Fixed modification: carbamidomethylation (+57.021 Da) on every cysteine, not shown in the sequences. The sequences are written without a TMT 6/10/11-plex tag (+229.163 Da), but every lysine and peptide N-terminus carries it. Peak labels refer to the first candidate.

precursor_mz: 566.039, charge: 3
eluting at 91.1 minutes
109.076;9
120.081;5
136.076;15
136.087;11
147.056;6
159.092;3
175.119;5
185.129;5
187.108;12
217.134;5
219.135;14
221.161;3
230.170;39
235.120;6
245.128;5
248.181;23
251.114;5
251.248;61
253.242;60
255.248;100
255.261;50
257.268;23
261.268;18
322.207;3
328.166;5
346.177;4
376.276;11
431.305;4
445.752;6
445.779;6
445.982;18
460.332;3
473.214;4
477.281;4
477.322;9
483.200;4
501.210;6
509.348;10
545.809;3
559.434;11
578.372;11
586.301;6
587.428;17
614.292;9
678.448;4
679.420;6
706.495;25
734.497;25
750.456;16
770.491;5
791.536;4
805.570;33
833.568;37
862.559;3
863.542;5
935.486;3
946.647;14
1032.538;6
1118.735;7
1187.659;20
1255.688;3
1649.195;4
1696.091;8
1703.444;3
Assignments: {"y1": 376.276, "y2": 477.322, "y3": 578.372, "y4": 679.420, "y5": 750.456, "y6": 863.542, "b1": 587.428, "b2": 734.497, "b3": 833.568, "b4": 946.647, "b5^2+": 509.348, "b6": 1118.735, "a1": 559.434, "a2": 706.495, "a3": 805.570, "parent": 1696.091, "imm(F)": 120.081, "intact tag": 230.170}
Match: KFVIATTTK (confidence 99%)
Monoisotopic mass: 1695.0903 Da
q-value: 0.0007
Protein match: Large ribosomal subunit protein eL6 (A0A3Q2EC37)
Residues: 163-171
Measured neutral mass: 1695.095 Da

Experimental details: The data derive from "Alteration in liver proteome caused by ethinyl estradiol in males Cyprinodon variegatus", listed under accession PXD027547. The sample was taken from Cyprinodon variegatus. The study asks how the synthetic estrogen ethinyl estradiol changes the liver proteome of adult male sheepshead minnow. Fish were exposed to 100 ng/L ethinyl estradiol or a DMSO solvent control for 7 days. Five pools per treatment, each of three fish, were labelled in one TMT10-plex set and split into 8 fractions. Experimental condition: run type: fraction series; material: liver; sex: male; TMT mix: 5 ethinyl estradiol 100 ng/L pools and 5 solvent control (DMSO) pools; time: 7 days exposure. The digesting enzyme was trypsin. The peptides were measured on LTQ Orbitrap Elite.